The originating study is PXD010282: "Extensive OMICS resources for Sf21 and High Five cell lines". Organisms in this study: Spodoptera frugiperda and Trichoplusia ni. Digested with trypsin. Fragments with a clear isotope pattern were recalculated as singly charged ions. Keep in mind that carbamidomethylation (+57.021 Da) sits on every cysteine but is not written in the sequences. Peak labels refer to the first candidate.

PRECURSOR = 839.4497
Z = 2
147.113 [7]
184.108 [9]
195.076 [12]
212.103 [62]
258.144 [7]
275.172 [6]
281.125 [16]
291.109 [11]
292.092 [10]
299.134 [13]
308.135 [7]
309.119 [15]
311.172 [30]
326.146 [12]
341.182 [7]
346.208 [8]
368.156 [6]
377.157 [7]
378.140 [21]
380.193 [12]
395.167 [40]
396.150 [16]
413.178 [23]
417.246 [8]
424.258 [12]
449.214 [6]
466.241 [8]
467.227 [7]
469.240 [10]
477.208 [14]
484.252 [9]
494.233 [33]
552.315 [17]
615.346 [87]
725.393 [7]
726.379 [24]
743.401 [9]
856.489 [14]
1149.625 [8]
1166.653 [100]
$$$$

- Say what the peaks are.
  [(147.113, "y(1) +K"), (275.172, "y(2) +Q"), (346.208, "y(3) +A"), (417.246, "y(4) +A"), (615.346, "y(6) +PT"), (743.401, "y(7) +Q"), (856.489, "y(8) +I"), (1166.653, "y(11) +PNV"), (212.103, "b(2) +NP"), (326.146, "b(3) +N"), (413.178, "b(4) +S"), (258.144, "y(2)-NH3"), (725.393, "y(7)-H2O"), (726.379, "y(7)-NH3"), (1149.625, "y(11)-NH3"), (195.076, "b(2)-NH3"), (308.135, "b(3)-H2O"), (309.119, "b(3)-NH3"), (395.167, "b(4)-H2O"), (396.150, "b(4)-NH3"), (494.233, "b(5)-H2O"), (184.108, "a(2)"), (281.125, "internal-PNS-H2O"), (299.134, "internal-PNS"), (311.172, "internal-VPN"), (341.182, "internal-PTAA"), (424.258, "internal-PNVI"), (469.240, "internal-PTAAQ"), (552.315, "internal-PNVIQ")]

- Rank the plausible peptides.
  NPNSVPNVIQPTAAQK
Assignment confidence: secure, 99%
Also possible: none close

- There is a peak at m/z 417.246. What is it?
  Peak at m/z 417.246, assigned y(4): the last 4 residues (AAQK), charge 1+.

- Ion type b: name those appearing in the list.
  b2, b3 and b4.

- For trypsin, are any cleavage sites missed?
  Zero.

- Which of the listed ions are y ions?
  y1, y2, y3, y4, y6, y7, y8 and y11.